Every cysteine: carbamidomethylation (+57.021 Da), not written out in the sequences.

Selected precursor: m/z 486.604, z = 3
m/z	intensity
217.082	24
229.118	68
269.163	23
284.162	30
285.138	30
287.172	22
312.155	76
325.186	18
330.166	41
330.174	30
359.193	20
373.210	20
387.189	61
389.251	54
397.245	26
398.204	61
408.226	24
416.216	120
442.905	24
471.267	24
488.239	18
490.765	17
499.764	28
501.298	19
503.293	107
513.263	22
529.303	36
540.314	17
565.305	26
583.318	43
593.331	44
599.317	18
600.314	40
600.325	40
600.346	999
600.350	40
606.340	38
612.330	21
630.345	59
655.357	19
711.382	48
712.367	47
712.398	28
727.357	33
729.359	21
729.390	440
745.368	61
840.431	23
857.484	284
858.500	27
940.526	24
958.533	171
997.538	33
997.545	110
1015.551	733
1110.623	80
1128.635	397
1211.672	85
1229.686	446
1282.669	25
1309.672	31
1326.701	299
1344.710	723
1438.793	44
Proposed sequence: IDTLGTKEPNITR, probability 0.99
Elemental formula: C62H108N18O22; Monoisotopic mass: 1456.7886 Da; Share of listed intensity explained: 84%; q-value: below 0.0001; Protein match: Protein translocase subunit SecD (secD, A0A0H3C9Q4); Position in protein: 171-183; Measured neutral mass: 1456.790 Da
Identified fragments: {"y3": 389.251, "y4": 503.293, "y5": 600.346, "y6": 729.390, "y7": 857.484, "y8": 958.533, "y9": 1015.551, "y10": 1128.635, "y11": 1229.686, "y12": 1344.710, "b2": 229.118, "b3": 330.166, "y6-H2O": 711.382, "y6-NH3": 712.367, "y8-H2O": 940.526, "y9-H2O": 997.545, "y9-NH3^2": 499.764, "y10-H2O": 1110.623, "y11-H2O": 1211.672, "y11-H2O^2": 606.340, "y12-H2O": 1326.701, "b3-H2O": 312.155, "internal DT": 217.082, "internal GTK-H2O": 269.163, "internal GTK": 287.172, "internal PNI": 325.186, "internal TKE": 359.193, "internal TLGT": 373.210, "internal DTLG": 387.189, "internal GTKE": 416.216}

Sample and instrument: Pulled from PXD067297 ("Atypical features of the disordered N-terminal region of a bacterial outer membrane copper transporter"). The analysed material came from Caulobacter vibrioides NA1000. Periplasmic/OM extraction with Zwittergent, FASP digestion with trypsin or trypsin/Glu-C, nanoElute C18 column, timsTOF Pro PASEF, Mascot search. Sample details: strain: NA1000; medium: PYE. enzyme=trypsin. Which instrument? timsTOF Pro.